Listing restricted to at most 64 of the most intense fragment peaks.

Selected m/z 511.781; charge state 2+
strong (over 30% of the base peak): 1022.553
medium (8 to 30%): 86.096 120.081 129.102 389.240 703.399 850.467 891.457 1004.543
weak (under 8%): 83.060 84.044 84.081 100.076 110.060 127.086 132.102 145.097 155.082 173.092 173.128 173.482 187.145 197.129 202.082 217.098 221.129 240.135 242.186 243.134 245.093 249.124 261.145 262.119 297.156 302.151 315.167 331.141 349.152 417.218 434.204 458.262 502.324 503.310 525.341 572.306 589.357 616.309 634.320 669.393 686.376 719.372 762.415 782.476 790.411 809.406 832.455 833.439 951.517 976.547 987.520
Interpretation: ATFNSIKEL
Confidence in the match: near certain, 99%
PTMs: none | Elemental formula: C46H75N11O15 | Share of listed intensity explained: 79% | Protein: Spectrin alpha chain, non-erythrocytic 1 (SPTAN1, Q13813) | Stretches of unproven order: none
Interpreted peaks:
84.044 immonium E-H2O
84.081 immonium K-NH3
86.096 immonium L/I
120.081 immonium F
132.102 y1
145.097 a2
155.082 b2-H2O
173.092 b2
202.082 int(NS)
221.129 int(TF-CO)
242.186 int(IK)
243.134 y2-H2O
249.124 int(TF)
261.145 y2
262.119 int(FN)
297.156 int(NSI-H2O)
302.151 b3-H2O
315.167 int(NSI)
331.141 int(FNS-H2O)
349.152 int(FNS)
389.240 y3
434.204 b4
458.262 int(SIKE)
502.324 y4
589.357 y5
616.309 b6-H2O
634.320 b6
686.376 y6-NH3
703.399 y6
762.415 b7
832.455 y7-H2O
833.439 y7-NH3
850.467 y7
891.457 b8
951.517 y8
1022.553 prec

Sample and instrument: The sample was sourced from Homo sapiens. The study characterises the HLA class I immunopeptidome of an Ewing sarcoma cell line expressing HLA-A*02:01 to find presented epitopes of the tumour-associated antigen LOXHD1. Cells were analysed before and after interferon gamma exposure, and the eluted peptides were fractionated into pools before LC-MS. The sample: run type: fraction series; strain: SK-N-MC expressing HLA-A*02:01; material: cells; health: Ewing sarcoma; treatment: untreated; extract: HLA class I peptides (bb7.2 immunoprecipitation); fraction: 10. These peptides were analyzed without prior protease digestion. What were the spectra measured on? Orbitrap Fusion.